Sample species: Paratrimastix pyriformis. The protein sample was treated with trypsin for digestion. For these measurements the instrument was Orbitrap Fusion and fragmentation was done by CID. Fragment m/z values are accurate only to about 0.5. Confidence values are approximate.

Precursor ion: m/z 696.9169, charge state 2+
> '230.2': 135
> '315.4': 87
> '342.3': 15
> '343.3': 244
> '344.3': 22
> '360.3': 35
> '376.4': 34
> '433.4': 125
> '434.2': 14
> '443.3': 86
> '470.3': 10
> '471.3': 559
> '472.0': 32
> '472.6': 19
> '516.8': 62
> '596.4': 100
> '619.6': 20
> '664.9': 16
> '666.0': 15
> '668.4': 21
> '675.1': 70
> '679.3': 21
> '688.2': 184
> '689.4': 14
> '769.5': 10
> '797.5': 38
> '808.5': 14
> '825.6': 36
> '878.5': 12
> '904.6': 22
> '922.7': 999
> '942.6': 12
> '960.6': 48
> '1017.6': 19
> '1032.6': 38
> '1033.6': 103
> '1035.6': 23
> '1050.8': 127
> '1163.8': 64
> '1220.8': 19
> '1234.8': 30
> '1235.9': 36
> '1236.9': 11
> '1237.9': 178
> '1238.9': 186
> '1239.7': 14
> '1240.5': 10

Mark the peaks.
{"376.4": "y1+", "433.4": "y2+", "596.4": "y3+", "825.6": "y5+", "922.7": "y6+", "1050.8": "y7+", "343.3": "b1+", "471.3": "b2+", "797.5": "b5+", "960.6": "b6+", "1017.6": "b7+", "904.6": "y6-H2O+", "1032.6": "y7-H2O+", "1033.6": "y7-NH3+", "516.8": "y7-H2O++", "942.6": "b6-H2O+", "315.4": "a1+", "443.3": "a2+", "668.4": "a4+", "688.2": "precursor-H2O++", "434.2": "y2+ isotope"}

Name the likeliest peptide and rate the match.
* [+229.1629]-LQPQTYGK[+229.1629] (confidence 99%)

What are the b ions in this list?
b1, b2, b5, b6 and b7.

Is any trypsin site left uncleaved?
Count: 0.